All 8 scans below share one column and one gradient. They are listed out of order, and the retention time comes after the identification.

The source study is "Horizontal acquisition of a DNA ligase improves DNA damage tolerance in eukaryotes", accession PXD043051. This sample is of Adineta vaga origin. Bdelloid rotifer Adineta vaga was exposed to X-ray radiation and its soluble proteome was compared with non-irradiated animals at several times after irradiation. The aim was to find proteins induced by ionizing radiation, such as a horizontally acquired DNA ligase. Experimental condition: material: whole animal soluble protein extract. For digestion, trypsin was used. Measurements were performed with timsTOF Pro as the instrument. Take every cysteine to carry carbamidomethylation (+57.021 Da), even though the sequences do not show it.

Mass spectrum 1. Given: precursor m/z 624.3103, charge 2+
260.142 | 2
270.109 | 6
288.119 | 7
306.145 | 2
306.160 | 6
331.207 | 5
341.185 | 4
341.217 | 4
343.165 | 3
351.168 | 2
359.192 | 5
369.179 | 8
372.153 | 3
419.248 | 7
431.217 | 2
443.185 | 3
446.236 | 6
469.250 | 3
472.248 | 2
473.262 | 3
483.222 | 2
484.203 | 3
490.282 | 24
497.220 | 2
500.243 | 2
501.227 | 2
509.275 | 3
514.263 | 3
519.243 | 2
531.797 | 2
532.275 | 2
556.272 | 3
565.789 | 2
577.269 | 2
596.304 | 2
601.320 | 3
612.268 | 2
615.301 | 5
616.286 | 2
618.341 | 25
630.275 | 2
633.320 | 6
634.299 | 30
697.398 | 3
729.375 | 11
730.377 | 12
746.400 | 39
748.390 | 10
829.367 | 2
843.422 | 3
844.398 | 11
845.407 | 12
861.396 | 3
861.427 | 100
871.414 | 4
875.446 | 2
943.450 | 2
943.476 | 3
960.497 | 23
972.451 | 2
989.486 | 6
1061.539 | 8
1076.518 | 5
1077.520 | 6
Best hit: ADSIDQQALMR - confident, 99%
Marked peaks:
260.142 | 2 <?>
270.109 | 6 <?>
288.119 | 7 <?>
306.145 | 2 <?>
306.160 | 6 <y2>
331.207 | 5 <?>
341.185 | 4 <?>
341.217 | 4 <?>
343.165 | 3 <?>
351.168 | 2 <?>
359.192 | 5 <?>
369.179 | 8 <b4-18>
372.153 | 3 <int. DQQ>
419.248 | 7 <y3>
431.217 | 2 <y7^2>
443.185 | 3 <?>
446.236 | 6 <?>
469.250 | 3 <?>
472.248 | 2 <?>
473.262 | 3 <?>
483.222 | 2 <?>
484.203 | 3 <b5-18>
490.282 | 24 <y4>
497.220 | 2 <?>
500.243 | 2 <?>
501.227 | 2 <?>
509.275 | 3 <?>
514.263 | 3 <?>
519.243 | 2 <?>
531.797 | 2 <?>
532.275 | 2 <?>
556.272 | 3 <?>
565.789 | 2 <?>
577.269 | 2 <?>
596.304 | 2 <?>
601.320 | 3 <y5-17>
612.268 | 2 <b6-18>
615.301 | 5 <parent-18^2>
616.286 | 2 <?>
618.341 | 25 <y5>
630.275 | 2 <b6>
633.320 | 6 <?>
634.299 | 30 <?>
697.398 | 3 <?>
729.375 | 11 <y6-17>
730.377 | 12 <?>
746.400 | 39 <y6>
748.390 | 10 <?>
829.367 | 2 <b8>
843.422 | 3 <y7-18>
844.398 | 11 <y7-17>
845.407 | 12 <y7-17 iso1>
861.396 | 3 <?>
861.427 | 100 <y7>
871.414 | 4 <?>
875.446 | 2 <?>
943.450 | 2 <?>
943.476 | 3 <?>
960.497 | 23 <?>
972.451 | 2 <?>
989.486 | 6 <?>
1061.539 | 8 <y9>
1076.518 | 5 <?>
1077.520 | 6 <?>
RT (min): 30.9

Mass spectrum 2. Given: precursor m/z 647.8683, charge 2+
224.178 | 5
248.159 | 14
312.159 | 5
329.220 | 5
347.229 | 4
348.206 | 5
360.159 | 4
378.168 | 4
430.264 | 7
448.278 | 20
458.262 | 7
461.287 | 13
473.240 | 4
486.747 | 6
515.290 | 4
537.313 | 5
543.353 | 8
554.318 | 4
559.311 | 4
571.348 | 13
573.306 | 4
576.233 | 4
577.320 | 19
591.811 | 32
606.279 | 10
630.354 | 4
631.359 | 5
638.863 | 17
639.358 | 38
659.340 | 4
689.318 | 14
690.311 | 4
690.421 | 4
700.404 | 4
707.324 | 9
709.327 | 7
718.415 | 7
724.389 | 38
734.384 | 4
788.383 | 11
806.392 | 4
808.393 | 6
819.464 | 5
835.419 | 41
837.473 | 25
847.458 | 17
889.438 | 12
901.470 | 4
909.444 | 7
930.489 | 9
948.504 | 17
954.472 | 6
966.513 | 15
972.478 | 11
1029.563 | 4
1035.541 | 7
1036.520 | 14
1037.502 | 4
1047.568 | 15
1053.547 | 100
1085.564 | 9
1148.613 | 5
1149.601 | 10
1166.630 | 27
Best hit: KISELFETVTK - confident, 99%
Marked peaks:
224.178 | 5 <b2-18>
248.159 | 14 <y2>
312.159 | 5 <?>
329.220 | 5 <b3>
347.229 | 4 <y3>
348.206 | 5 <?>
360.159 | 4 <?>
378.168 | 4 <int. FET>
430.264 | 7 <y4-18>
448.278 | 20 <y4>
458.262 | 7 <b4>
461.287 | 13 <?>
473.240 | 4 <?>
486.747 | 6 <?>
515.290 | 4 <b9-18^2>
537.313 | 5 <?>
543.353 | 8 <a5>
554.318 | 4 <b5-17>
559.311 | 4 <y5-18>
571.348 | 13 <b5>
573.306 | 4 <?>
576.233 | 4 <?>
577.320 | 19 <y5>
591.811 | 32 <?>
606.279 | 10 <?>
630.354 | 4 <?>
631.359 | 5 <?>
638.863 | 17 <parent-18^2>
639.358 | 38 <parent-17^2>
659.340 | 4 <?>
689.318 | 14 <?>
690.311 | 4 <?>
690.421 | 4 <a6>
700.404 | 4 <b6-18>
707.324 | 9 <?>
709.327 | 7 <?>
718.415 | 7 <b6>
724.389 | 38 <y6>
734.384 | 4 <?>
788.383 | 11 <?>
806.392 | 4 <?>
808.393 | 6 <?>
819.464 | 5 <y7-18>
835.419 | 41 <?>
837.473 | 25 <y7>
847.458 | 17 <b7>
889.438 | 12 <?>
901.470 | 4 <?>
909.444 | 7 <?>
930.489 | 9 <b8-18>
948.504 | 17 <b8>
954.472 | 6 <?>
966.513 | 15 <y8>
972.478 | 11 <?>
1029.563 | 4 <b9-18>
1035.541 | 7 <y9-18>
1036.520 | 14 <y9-17>
1037.502 | 4 <?>
1047.568 | 15 <b9>
1053.547 | 100 <y9>
1085.564 | 9 <?>
1148.613 | 5 <b10>
1149.601 | 10 <y10-17>
1166.630 | 27 <y10>
Looks chimeric with: IPIHPSDEFLK/2 at m/z 648.36, with 461.29 b4, 835.42 y7, 889.44 b8, 972.48 y8, 1085.56 y9
RT (min): 43.7

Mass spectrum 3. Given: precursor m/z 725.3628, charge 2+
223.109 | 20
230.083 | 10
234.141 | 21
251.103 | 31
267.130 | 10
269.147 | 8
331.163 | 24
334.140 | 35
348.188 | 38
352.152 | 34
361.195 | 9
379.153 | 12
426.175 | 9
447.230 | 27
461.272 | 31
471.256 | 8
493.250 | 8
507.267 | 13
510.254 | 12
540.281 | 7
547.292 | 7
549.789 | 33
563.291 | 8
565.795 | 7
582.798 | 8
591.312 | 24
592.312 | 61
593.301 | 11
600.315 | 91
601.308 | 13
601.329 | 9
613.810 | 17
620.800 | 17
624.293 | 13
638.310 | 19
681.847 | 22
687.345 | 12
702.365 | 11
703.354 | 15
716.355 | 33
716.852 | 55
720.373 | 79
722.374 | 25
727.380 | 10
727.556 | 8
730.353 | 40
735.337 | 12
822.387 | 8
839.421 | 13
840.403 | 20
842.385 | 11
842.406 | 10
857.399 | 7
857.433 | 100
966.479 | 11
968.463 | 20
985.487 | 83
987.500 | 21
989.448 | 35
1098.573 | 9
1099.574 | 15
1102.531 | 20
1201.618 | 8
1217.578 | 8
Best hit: SYTIQHQMLNSK - confident, 99%
Marked peaks:
223.109 | 20 <a2>
230.083 | 10 <?>
234.141 | 21 <y2>
251.103 | 31 <b2>
267.130 | 10 <?>
269.147 | 8 <?>
331.163 | 24 <y3-17>
334.140 | 35 <b3-18>
348.188 | 38 <y3>
352.152 | 34 <b3>
361.195 | 9 <?>
379.153 | 12 <?>
426.175 | 9 <?>
447.230 | 27 <b4-18>
461.272 | 31 <y4>
471.256 | 8 <?>
493.250 | 8 <y8^2>
507.267 | 13 <int. IQHQ>
510.254 | 12 <int. HQML>
540.281 | 7 <?>
547.292 | 7 <?>
549.789 | 33 <y9^2>
563.291 | 8 <?>
565.795 | 7 <?>
582.798 | 8 <?>
591.312 | 24 <y10-18^2>
592.312 | 61 <y5>
593.301 | 11 <b5>
600.315 | 91 <y10^2>
601.308 | 13 <?>
601.329 | 9 <?>
613.810 | 17 <?>
620.800 | 17 <?>
624.293 | 13 <?>
638.310 | 19 <?>
681.847 | 22 <y11^2>
687.345 | 12 <?>
702.365 | 11 <y6-18>
703.354 | 15 <y6-17>
716.355 | 33 <parent-18^2>
716.852 | 55 <parent-17^2>
720.373 | 79 <y6>
722.374 | 25 <?>
727.380 | 10 <?>
727.556 | 8 <?>
730.353 | 40 <b6>
735.337 | 12 <?>
822.387 | 8 <?>
839.421 | 13 <y7-18>
840.403 | 20 <b7-18>
842.385 | 11 <?>
842.406 | 10 <?>
857.399 | 7 <?>
857.433 | 100 <y7>
966.479 | 11 <?>
968.463 | 20 <y8-17>
985.487 | 83 <y8>
987.500 | 21 <?>
989.448 | 35 <b8>
1098.573 | 9 <y9>
1099.574 | 15 <?>
1102.531 | 20 <b9>
1201.618 | 8 <?>
1217.578 | 8 <?>
RT (min): 22.8

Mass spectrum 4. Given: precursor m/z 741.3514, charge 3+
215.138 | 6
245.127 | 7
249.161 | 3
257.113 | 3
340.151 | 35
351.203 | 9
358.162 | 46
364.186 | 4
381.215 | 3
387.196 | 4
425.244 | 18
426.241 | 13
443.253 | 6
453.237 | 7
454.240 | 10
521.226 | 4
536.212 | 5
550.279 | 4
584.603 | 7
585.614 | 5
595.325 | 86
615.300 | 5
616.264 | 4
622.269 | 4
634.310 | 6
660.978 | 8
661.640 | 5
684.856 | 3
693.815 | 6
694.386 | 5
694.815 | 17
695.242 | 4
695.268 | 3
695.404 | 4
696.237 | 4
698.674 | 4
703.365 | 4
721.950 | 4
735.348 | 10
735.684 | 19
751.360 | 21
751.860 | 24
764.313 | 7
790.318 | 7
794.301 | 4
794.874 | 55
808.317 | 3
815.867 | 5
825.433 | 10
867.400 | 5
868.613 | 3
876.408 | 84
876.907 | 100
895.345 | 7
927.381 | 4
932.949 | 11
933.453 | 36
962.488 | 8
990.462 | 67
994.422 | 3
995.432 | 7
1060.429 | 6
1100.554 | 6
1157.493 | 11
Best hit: EIDIYSLCEHHMVPFFGK - confident, 99%
Marked peaks:
215.138 | 6 <a2>
245.127 | 7 <int. PF>
249.161 | 3 <?>
257.113 | 3 <?>
340.151 | 35 <b3-18>
351.203 | 9 <y3>
358.162 | 46 <b3>
364.186 | 4 <int. IYS>
381.215 | 3 <?>
387.196 | 4 <?>
425.244 | 18 <?>
426.241 | 13 <?>
443.253 | 6 <?>
453.237 | 7 <b4-18>
454.240 | 10 <?>
521.226 | 4 <?>
536.212 | 5 <?>
550.279 | 4 <y9^2>
584.603 | 7 <?>
585.614 | 5 <?>
595.325 | 86 <y5>
615.300 | 5 <?>
616.264 | 4 <?>
622.269 | 4 <?>
634.310 | 6 <b5>
660.978 | 8 <?>
661.640 | 5 <?>
684.856 | 3 <?>
693.815 | 6 <?>
694.386 | 5 <y6>
694.815 | 17 <y11^2>
695.242 | 4 <?>
695.268 | 3 <?>
695.404 | 4 <?>
696.237 | 4 <?>
698.674 | 4 <?>
703.365 | 4 <?>
721.950 | 4 <?>
735.348 | 10 <parent-18^3>
735.684 | 19 <parent-17^3>
751.360 | 21 <y12^2>
751.860 | 24 <y12^2 iso1>
764.313 | 7 <?>
790.318 | 7 <?>
794.301 | 4 <?>
794.874 | 55 <y13^2>
808.317 | 3 <?>
815.867 | 5 <?>
825.433 | 10 <y7>
867.400 | 5 <y14-18^2>
868.613 | 3 <?>
876.408 | 84 <y14^2>
876.907 | 100 <y14^2 iso1>
895.345 | 7 <?>
927.381 | 4 <?>
932.949 | 11 <y15^2>
933.453 | 36 <?>
962.488 | 8 <y8>
990.462 | 67 <y16^2>
994.422 | 3 <?>
995.432 | 7 <?>
1060.429 | 6 <?>
1100.554 | 6 <?>
1157.493 | 11 <?>
RT (min): 76.9

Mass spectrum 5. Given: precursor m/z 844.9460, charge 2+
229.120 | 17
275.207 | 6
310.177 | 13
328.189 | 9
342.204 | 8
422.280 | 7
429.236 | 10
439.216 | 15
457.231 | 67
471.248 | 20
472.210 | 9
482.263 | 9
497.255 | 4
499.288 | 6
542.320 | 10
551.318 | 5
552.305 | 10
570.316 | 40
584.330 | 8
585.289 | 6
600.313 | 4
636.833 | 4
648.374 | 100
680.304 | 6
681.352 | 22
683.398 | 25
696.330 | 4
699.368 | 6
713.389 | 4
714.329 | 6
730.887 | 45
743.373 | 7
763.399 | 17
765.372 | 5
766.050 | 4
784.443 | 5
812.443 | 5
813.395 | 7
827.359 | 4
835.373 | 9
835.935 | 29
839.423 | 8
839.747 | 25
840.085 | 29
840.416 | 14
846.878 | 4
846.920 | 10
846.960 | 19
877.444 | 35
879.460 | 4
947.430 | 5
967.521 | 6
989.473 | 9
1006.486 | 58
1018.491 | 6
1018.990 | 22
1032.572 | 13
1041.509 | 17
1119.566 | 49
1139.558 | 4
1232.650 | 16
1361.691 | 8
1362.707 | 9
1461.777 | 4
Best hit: EVVEILENDPEFKK - confident, 99%
Marked peaks:
229.120 | 17 <b2>
275.207 | 6 <y2>
310.177 | 13 <b3-18>
328.189 | 9 <b3>
342.204 | 8 <int. VEI>
422.280 | 7 <y3>
429.236 | 10 <a4>
439.216 | 15 <?>
457.231 | 67 <b4>
471.248 | 20 <?>
472.210 | 9 <?>
482.263 | 9 <?>
497.255 | 4 <?>
499.288 | 6 <?>
542.320 | 10 <a5>
551.318 | 5 <y4>
552.305 | 10 <b5-18>
570.316 | 40 <b5>
584.330 | 8 <?>
585.289 | 6 <?>
600.313 | 4 <?>
636.833 | 4 <?>
648.374 | 100 <y5>
680.304 | 6 <?>
681.352 | 22 <y11^2>
683.398 | 25 <b6>
696.330 | 4 <?>
699.368 | 6 <?>
713.389 | 4 <?>
714.329 | 6 <?>
730.887 | 45 <y12^2>
743.373 | 7 <?>
763.399 | 17 <y6>
765.372 | 5 <?>
766.050 | 4 <?>
784.443 | 5 <a7>
812.443 | 5 <b7>
813.395 | 7 <?>
827.359 | 4 <?>
835.373 | 9 <?>
835.935 | 29 <parent-18^2>
839.423 | 8 <?>
839.747 | 25 <?>
840.085 | 29 <?>
840.416 | 14 <?>
846.878 | 4 <?>
846.920 | 10 <?>
846.960 | 19 <?>
877.444 | 35 <y7>
879.460 | 4 <?>
947.430 | 5 <?>
967.521 | 6 <?>
989.473 | 9 <y8-17>
1006.486 | 58 <y8>
1018.491 | 6 <?>
1018.990 | 22 <?>
1032.572 | 13 <?>
1041.509 | 17 <b9>
1119.566 | 49 <y9>
1139.558 | 4 <?>
1232.650 | 16 <y10>
1361.691 | 8 <y11>
1362.707 | 9 <?>
1461.777 | 4 <?>
RT (min): 53.9

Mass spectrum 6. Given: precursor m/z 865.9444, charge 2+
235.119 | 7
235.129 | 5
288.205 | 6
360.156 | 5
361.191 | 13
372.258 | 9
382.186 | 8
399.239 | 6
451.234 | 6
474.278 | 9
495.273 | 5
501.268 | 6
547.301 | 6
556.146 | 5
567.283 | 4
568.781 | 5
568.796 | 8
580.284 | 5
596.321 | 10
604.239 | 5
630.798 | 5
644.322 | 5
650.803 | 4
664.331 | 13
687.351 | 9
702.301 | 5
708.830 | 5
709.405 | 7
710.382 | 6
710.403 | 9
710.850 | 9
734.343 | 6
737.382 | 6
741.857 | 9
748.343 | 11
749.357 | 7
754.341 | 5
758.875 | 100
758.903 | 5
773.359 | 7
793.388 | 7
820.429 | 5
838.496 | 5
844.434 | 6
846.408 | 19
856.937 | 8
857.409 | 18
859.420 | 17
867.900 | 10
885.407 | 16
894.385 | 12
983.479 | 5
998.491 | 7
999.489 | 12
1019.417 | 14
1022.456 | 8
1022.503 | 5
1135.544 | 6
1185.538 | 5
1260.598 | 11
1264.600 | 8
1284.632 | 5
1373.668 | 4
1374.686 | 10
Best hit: TLPHFIKDDYGPEAK - confident, 99%
Marked peaks:
235.119 | 7 <?>
235.129 | 5 <?>
288.205 | 6 <?>
360.156 | 5 <?>
361.191 | 13 <?>
372.258 | 9 <?>
382.186 | 8 <int. PHF>
399.239 | 6 <?>
451.234 | 6 <?>
474.278 | 9 <?>
495.273 | 5 <int. LPHF>
501.268 | 6 <y5>
547.301 | 6 <?>
556.146 | 5 <?>
567.283 | 4 <?>
568.781 | 5 <?>
568.796 | 8 <?>
580.284 | 5 <?>
596.321 | 10 <b5>
604.239 | 5 <?>
630.798 | 5 <?>
644.322 | 5 <b11^2>
650.803 | 4 <?>
664.331 | 13 <y6>
687.351 | 9 <?>
702.301 | 5 <?>
708.830 | 5 <?>
709.405 | 7 <b6>
710.382 | 6 <?>
710.403 | 9 <?>
710.850 | 9 <?>
734.343 | 6 <?>
737.382 | 6 <?>
741.857 | 9 <?>
748.343 | 11 <?>
749.357 | 7 <?>
754.341 | 5 <?>
758.875 | 100 <y13^2>
758.903 | 5 <?>
773.359 | 7 <?>
793.388 | 7 <?>
820.429 | 5 <?>
838.496 | 5 <?>
844.434 | 6 <?>
846.408 | 19 <?>
856.937 | 8 <parent-18^2>
857.409 | 18 <?>
859.420 | 17 <?>
867.900 | 10 <?>
885.407 | 16 <?>
894.385 | 12 <y8>
983.479 | 5 <?>
998.491 | 7 <?>
999.489 | 12 <?>
1019.417 | 14 <?>
1022.456 | 8 <?>
1022.503 | 5 <?>
1135.544 | 6 <?>
1185.538 | 5 <?>
1260.598 | 11 <?>
1264.600 | 8 <?>
1284.632 | 5 <?>
1373.668 | 4 <?>
1374.686 | 10 <?>
Looks chimeric with: TFFAEHLHSDEEIR/2 at m/z 865.91, with 288.21 y2, 748.34 y6, 885.41 y7, 983.48 b8, 998.49 y8, 1135.54 y9, 1185.54 b10, 1264.60 y10
RT (min): 38.3

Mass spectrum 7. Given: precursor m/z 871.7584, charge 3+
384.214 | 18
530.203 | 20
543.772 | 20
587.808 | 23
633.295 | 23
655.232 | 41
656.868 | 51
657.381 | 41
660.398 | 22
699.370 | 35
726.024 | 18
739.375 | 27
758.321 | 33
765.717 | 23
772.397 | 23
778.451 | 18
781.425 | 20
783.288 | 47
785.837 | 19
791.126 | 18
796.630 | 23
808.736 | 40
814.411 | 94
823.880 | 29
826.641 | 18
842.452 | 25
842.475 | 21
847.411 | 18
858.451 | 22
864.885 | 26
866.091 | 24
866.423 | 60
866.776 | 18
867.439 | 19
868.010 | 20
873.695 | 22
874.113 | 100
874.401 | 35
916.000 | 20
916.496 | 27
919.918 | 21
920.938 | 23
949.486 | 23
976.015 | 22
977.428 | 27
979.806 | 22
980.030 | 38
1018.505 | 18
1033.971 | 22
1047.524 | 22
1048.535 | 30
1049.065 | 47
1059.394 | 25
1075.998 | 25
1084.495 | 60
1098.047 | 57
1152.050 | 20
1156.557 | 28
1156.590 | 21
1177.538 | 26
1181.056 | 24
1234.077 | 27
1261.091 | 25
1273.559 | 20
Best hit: GDESEHQFEIEGRPQVDITWLK - confident, 99%
Marked peaks:
384.214 | 18 <?>
530.203 | 20 <b9^2>
543.772 | 20 <?>
587.808 | 23 <?>
633.295 | 23 <?>
655.232 | 41 <b6>
656.868 | 51 <y11^2>
657.381 | 41 <?>
660.398 | 22 <y5>
699.370 | 35 <?>
726.024 | 18 <?>
739.375 | 27 <?>
758.321 | 33 <?>
765.717 | 23 <?>
772.397 | 23 <?>
778.451 | 18 <?>
781.425 | 20 <?>
783.288 | 47 <b7>
785.837 | 19 <?>
791.126 | 18 <?>
796.630 | 23 <?>
808.736 | 40 <?>
814.411 | 94 <y20^3>
823.880 | 29 <?>
826.641 | 18 <?>
842.452 | 25 <y14^2>
842.475 | 21 <?>
847.411 | 18 <?>
858.451 | 22 <?>
864.885 | 26 <?>
866.091 | 24 <parent-17^3>
866.423 | 60 <parent-17^3 iso1>
866.776 | 18 <?>
867.439 | 19 <?>
868.010 | 20 <?>
873.695 | 22 <?>
874.113 | 100 <?>
874.401 | 35 <?>
916.000 | 20 <y15^2>
916.496 | 27 <y15^2 iso1>
919.918 | 21 <b16^2>
920.938 | 23 <?>
949.486 | 23 <?>
976.015 | 22 <?>
977.428 | 27 <b17^2>
979.806 | 22 <?>
980.030 | 38 <y16^2>
1018.505 | 18 <?>
1033.971 | 22 <b18^2>
1047.524 | 22 <?>
1048.535 | 30 <y17^2>
1049.065 | 47 <?>
1059.394 | 25 <b9>
1075.998 | 25 <b19-17^2>
1084.495 | 60 <b19^2>
1098.047 | 57 <?>
1152.050 | 20 <?>
1156.557 | 28 <?>
1156.590 | 21 <y19^2>
1177.538 | 26 <b20^2>
1181.056 | 24 <?>
1234.077 | 27 <b21^2>
1261.091 | 25 <?>
1273.559 | 20 <?>
RT (min): 68.9

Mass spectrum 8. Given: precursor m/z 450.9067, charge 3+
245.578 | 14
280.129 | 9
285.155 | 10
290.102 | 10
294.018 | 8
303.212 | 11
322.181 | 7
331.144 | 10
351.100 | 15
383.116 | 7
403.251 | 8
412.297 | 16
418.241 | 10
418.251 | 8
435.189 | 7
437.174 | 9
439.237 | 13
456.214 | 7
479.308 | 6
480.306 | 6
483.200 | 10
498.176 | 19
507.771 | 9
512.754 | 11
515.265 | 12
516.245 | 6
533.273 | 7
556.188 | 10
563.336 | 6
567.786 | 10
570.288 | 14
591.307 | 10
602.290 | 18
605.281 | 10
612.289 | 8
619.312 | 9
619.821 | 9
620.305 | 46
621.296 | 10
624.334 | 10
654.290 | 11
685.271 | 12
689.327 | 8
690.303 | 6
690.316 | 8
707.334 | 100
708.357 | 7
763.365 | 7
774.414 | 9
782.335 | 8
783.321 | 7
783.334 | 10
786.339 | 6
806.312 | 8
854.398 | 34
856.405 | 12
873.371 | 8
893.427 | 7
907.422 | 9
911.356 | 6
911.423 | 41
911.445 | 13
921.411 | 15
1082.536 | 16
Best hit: LGVGIGFSSDDRK - confident, 99%
Marked peaks:
245.578 | 14 <?>
280.129 | 9 <?>
285.155 | 10 <?>
290.102 | 10 <?>
294.018 | 8 <?>
303.212 | 11 <y2>
322.181 | 7 <?>
331.144 | 10 <?>
351.100 | 15 <?>
383.116 | 7 <?>
403.251 | 8 <?>
412.297 | 16 <?>
418.241 | 10 <y3>
418.251 | 8 <?>
435.189 | 7 <?>
437.174 | 9 <?>
439.237 | 13 <?>
456.214 | 7 <y8^2>
479.308 | 6 <?>
480.306 | 6 <?>
483.200 | 10 <?>
498.176 | 19 <?>
507.771 | 9 <?>
512.754 | 11 <y9^2>
515.265 | 12 <y4-18>
516.245 | 6 <y4-17>
533.273 | 7 <y4>
556.188 | 10 <?>
563.336 | 6 <?>
567.786 | 10 <?>
570.288 | 14 <?>
591.307 | 10 <?>
602.290 | 18 <y5-18>
605.281 | 10 <?>
612.289 | 8 <?>
619.312 | 9 <y12^2>
619.821 | 9 <?>
620.305 | 46 <y5>
621.296 | 10 <?>
624.334 | 10 <?>
654.290 | 11 <?>
685.271 | 12 <?>
689.327 | 8 <y6-18>
690.303 | 6 <y6-17>
690.316 | 8 <?>
707.334 | 100 <y6>
708.357 | 7 <?>
763.365 | 7 <?>
774.414 | 9 <?>
782.335 | 8 <?>
783.321 | 7 <?>
783.334 | 10 <?>
786.339 | 6 <?>
806.312 | 8 <?>
854.398 | 34 <y7>
856.405 | 12 <?>
873.371 | 8 <?>
893.427 | 7 <y8-18>
907.422 | 9 <?>
911.356 | 6 <?>
911.423 | 41 <y8>
911.445 | 13 <?>
921.411 | 15 <?>
1082.536 | 16 <?>
RT (min): 38.2